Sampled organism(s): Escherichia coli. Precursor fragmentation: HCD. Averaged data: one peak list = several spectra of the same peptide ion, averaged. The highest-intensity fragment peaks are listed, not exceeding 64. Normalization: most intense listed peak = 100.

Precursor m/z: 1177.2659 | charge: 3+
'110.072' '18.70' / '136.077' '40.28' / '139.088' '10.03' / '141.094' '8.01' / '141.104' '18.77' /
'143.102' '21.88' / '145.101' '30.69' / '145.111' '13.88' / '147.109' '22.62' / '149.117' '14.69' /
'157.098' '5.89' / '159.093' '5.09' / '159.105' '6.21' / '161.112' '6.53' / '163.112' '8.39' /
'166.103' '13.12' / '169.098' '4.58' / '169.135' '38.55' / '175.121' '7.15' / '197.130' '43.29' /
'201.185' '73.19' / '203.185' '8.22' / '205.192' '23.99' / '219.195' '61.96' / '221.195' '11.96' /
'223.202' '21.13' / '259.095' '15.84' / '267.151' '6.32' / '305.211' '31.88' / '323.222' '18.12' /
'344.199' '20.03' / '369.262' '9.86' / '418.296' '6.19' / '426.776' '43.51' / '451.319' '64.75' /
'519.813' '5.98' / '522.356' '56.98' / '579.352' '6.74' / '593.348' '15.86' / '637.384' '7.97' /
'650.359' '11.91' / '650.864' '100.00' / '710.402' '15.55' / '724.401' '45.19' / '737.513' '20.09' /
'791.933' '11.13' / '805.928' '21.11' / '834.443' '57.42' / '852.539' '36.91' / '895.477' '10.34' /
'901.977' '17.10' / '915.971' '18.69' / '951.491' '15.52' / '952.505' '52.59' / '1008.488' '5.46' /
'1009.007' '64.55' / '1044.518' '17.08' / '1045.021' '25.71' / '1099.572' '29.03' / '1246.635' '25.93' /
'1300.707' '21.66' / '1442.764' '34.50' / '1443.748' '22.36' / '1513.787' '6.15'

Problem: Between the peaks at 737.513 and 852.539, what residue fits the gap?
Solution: Gap of 115.026 observed, consistent with residue mass 115.027 for aspartate (D).

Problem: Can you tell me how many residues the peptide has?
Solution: Residues: 23.

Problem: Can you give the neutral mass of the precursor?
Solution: 3528.776 Da, which is the difference m/z − 1.00728 multiplied by 3.

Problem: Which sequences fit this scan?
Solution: (itraq8)-K(itraq8)DWFDFYGYADAPVFFGGNSDAK(itraq8)
ID confidence: firm

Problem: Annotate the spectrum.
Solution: [(650.864, "b(5)++"), (451.319, "y(1)+"), (1009.007, "b(11)++"), (834.443, "b(8)++"), (522.356, "y(2)+"), (952.505, "y(7)+"), (426.776, "b(2)++"), (197.130, "PV internal"), (136.077, "imm(Y)"), (169.135, "PV-CO internal"), (852.539, "b(2)+"), (1442.764, "y(11)+"), (305.211, "intact tag"), (1099.572, "y(8)+"), (1246.635, "y(9)+"), (1045.021, "b(12)++ isotope"), (1443.748, "y(11)+ isotope"), (1300.707, "b(5)+"), (805.928, "b(7)++"), (737.513, "b(1)+"), (344.199, "PVF internal"), (141.104, "AP-CO internal"), (915.971, "b(9)++"), (1044.518, "b(12)++"), (593.348, "b(4)++"), (951.491, "b(10)++"), (895.477, "y(6)+"), (369.262, "b(1)++"), (637.384, "y(3)+"), (1513.787, "y(12)+"), (519.813, "b(3)++"), (159.093, "imm(W)"), (169.098, "AP internal")]

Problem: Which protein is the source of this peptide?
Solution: Nucleoside-specific channel-forming protein Tsx (tsx, P0A927), residues 67 to 89.

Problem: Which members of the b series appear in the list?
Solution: b1, b2, b3, b4, b5, b7, b8, b9, b10, b11 and b12.

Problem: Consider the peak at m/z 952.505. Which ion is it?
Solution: The ion observed at m/z 952.505 is y(7)+. It represents the last 7 residues (GGNSDAK), charge 1+.